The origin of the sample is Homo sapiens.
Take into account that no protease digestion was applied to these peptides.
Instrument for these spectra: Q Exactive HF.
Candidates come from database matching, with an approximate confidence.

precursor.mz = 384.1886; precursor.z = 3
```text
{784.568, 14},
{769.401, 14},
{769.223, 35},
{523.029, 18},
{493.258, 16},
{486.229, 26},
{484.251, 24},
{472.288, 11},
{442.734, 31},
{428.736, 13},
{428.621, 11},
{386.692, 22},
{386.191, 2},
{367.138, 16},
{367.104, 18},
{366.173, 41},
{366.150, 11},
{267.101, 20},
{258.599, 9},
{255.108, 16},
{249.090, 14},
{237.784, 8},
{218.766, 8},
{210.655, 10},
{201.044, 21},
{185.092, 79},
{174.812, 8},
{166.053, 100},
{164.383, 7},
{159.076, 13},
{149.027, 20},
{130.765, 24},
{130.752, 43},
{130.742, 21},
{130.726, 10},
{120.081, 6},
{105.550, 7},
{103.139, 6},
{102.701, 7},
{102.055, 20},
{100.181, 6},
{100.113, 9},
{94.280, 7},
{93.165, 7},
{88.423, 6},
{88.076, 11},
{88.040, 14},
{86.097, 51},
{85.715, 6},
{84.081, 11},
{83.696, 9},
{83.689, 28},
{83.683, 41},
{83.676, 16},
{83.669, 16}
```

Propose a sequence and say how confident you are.
#1 DRVDREITM(+15.99) [0.98]

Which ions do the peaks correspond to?
166.053 [y1] | 86.097 [imm. L/I] | 442.734 [b7^2] | 486.229 [b4] | 484.251 [b8-H2O^2] | 267.101 [y2] | 102.055 [imm. E] | 493.258 [b8^2] | 255.108 [b2-NH3] | 88.040 [a1] | 249.090 [y2-H2O] | 386.191 [b6^2]